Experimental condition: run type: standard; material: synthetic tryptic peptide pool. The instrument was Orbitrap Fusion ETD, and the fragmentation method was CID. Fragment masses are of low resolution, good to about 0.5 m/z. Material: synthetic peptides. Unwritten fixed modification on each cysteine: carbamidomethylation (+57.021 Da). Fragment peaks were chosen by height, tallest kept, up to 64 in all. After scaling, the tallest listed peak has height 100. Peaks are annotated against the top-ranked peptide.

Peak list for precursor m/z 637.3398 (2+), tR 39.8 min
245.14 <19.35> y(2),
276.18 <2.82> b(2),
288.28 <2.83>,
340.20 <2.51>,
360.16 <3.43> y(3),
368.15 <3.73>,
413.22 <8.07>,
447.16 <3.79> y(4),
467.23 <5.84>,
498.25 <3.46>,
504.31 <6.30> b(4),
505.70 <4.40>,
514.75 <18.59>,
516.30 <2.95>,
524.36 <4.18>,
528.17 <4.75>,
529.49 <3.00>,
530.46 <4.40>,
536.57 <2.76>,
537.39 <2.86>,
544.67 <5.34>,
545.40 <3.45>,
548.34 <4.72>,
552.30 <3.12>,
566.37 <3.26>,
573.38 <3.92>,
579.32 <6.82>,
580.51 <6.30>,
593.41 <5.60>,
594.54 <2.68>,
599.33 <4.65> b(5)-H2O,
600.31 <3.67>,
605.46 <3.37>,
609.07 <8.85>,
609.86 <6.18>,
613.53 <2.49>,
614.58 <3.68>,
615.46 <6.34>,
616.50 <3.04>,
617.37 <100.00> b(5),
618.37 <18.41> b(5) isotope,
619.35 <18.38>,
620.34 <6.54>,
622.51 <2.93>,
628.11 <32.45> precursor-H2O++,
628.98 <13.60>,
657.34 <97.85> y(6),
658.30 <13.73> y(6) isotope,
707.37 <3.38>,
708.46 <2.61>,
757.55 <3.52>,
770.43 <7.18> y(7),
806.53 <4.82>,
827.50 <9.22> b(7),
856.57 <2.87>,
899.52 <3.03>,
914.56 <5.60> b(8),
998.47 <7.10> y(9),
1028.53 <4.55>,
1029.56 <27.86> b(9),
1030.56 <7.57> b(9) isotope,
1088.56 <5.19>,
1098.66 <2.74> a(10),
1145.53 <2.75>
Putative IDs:
1. FKEVIPISDPE, almost certain, 99%
Elemental formula: C59H92N12O19 | Calculated monoisotopic mass: 1272.6602 Da | Error: +3.8 ppm | Matched intensity: 62% | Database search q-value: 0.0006